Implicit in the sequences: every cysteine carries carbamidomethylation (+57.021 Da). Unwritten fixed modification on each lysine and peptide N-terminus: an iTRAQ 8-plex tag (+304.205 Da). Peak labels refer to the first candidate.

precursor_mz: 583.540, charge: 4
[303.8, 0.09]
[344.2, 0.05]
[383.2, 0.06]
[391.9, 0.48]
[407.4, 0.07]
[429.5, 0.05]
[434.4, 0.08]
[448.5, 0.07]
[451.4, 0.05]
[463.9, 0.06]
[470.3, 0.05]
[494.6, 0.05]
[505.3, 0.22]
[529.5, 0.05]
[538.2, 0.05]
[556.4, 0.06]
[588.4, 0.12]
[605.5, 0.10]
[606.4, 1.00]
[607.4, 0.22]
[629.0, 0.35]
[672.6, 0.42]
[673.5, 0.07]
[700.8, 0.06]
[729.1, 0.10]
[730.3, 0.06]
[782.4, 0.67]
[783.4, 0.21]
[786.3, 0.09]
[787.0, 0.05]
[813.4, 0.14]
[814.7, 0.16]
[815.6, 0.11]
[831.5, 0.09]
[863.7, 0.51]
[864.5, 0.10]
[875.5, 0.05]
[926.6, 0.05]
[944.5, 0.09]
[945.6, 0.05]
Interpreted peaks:
556.4: y4
782.4: y6 +PE
391.9: y6 2+
629.0: y10 2+
672.6: y11 2+ +S
729.1: y12 2+ +I
786.3: y13 2+ +D
863.7: y15 2+ +PG
434.4: b1 +E
505.3: b2 +A
606.4: b3 +T
303.8: b3 2+
875.5: b6 +PGD
588.4: b3-H2O
607.4: b3 isotope
783.4: y6 isotope
Matches:
* EATPGDISPYTIPEEDRH - very strong
Mods: only the fixed ones
Molecular formula: C94[13C]7H155N26[15N]O36
Monoisotopic mass: 2330.1333 Da
Backbone bonds with an ion: 9 of 17
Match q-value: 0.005
Observed mass: 2330.131 Da
Termini: one end was not made by the enzyme
Order not fixed by the main ion series: P4-G5, P9-I12, P13-E14, E15-H18

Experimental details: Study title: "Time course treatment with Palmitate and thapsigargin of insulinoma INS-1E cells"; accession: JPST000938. Biological source: Rattus rattus. Conditions of this sample: material: INS-1E insulinoma cells; strain: INS-1E. Proteins were proteolysed with trypsin. Fragmentation: CID; instrument: LTQ Orbitrap Velos. MS2 resolution: low (0.5 m/z tolerance).